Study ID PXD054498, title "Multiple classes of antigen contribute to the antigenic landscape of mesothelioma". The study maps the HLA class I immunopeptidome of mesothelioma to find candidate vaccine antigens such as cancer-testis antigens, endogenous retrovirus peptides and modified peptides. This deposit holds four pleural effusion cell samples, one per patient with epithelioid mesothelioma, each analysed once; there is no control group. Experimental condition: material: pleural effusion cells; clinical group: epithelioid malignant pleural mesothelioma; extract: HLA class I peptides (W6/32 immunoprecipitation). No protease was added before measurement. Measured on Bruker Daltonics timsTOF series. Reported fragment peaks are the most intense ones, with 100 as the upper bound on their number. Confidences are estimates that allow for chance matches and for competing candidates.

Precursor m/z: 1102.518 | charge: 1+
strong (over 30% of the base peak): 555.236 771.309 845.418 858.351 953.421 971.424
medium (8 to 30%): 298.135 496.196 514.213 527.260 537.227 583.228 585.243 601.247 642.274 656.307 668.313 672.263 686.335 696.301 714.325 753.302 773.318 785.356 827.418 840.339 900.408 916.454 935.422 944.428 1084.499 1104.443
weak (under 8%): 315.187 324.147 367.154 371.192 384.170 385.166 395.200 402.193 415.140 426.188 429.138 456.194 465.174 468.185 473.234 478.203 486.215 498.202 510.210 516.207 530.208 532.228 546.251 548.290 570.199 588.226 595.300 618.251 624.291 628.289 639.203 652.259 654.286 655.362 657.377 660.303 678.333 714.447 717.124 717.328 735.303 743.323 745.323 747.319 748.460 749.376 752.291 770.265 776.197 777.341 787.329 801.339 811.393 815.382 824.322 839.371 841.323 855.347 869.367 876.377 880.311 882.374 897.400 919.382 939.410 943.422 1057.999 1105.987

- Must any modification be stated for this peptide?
  No modification to report.

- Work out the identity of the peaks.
  845.418,y8
971.424,b10
953.421,b10-H2O
555.236,b6
771.309,b8
916.454,y9
753.302,b8-H2O
642.274,b7
514.213,internal PAESE
601.247,internal PAESES
1084.499,prec-H2O
298.135,internal EAP
537.227,b6-H2O
548.290,y5
743.323,a8
385.166,internal PAES
943.422,a10

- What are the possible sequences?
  {"GEAPAESESLL": "99%"}

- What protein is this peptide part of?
  DNA excision repair protein ERCC-5 (ERCC5, P28715), residues 691 to 701.